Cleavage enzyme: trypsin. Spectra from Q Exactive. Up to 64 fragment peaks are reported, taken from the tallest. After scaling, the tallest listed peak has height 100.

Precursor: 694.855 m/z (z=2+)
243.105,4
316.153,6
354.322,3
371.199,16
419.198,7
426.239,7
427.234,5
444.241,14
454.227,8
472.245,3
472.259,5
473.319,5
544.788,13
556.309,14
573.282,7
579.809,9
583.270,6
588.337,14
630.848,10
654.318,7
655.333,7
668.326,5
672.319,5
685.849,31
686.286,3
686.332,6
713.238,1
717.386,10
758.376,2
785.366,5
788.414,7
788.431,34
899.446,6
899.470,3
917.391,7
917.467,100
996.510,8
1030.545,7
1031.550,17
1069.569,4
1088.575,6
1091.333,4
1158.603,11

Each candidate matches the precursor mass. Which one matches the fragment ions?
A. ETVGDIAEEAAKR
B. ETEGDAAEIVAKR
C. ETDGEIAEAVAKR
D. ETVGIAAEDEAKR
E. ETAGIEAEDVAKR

Choose E, ETAGIEAEDVAKR. Matched b and y ions: 3 for A, 3 for B, 3 for C, 2 for D and 10 for E.

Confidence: very high
Marked peaks:
444.241 a5
454.227 b5-H2O
472.245 b5
473.319 y4
579.809 y11++
583.270 b6-H2O
588.337 y5
654.318 b7-H2O
672.319 b7
685.849 p-H2O++
686.332 p-NH3++
717.386 y6
788.431 y7
899.470 y8-H2O
917.467 y8
1030.545 y9
1069.569 y10-H2O
1158.603 y11